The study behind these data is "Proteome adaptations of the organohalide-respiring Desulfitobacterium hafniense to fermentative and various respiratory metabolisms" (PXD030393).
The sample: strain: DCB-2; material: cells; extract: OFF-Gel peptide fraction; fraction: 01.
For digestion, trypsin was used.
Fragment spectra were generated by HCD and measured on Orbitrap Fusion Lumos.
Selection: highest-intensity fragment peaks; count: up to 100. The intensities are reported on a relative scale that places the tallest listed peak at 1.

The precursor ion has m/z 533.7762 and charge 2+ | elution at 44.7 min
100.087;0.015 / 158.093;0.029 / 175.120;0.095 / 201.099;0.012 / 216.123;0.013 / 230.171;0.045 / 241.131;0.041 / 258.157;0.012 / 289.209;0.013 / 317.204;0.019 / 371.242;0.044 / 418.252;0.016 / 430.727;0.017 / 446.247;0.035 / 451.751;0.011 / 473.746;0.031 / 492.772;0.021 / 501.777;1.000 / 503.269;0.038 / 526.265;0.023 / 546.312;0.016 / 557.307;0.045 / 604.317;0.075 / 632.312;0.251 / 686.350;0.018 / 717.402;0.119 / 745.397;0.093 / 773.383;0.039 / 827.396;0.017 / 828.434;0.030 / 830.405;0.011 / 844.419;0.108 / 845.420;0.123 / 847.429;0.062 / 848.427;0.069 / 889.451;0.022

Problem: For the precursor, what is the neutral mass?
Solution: 1065.538 Da, where the mass equals 2 times (m/z − 1.00728).

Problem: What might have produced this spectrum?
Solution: (tmt)-SEGEIM(ox)R 99%

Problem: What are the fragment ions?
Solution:
158.093	y1-NH3+
175.120	y1+
230.171	whole tag
258.157	y2-CH4SO+
289.209	a1+
317.204	b1+
371.242	y3-CH4SO+
418.252	a2+
446.247	b2+
501.777	precursor-CH4SO++
503.269	b3+
557.307	y5-CH4SO+
604.317	a4+
632.312	b4+
686.350	y6-CH4SO+
717.402	a5+
745.397	b5+
828.434	b6-CH4SO+

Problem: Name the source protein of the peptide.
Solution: Glutamate dehydrogenase (Dhaf_4852, B8G0B1), residues 136 to 142.

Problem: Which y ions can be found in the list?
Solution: y1.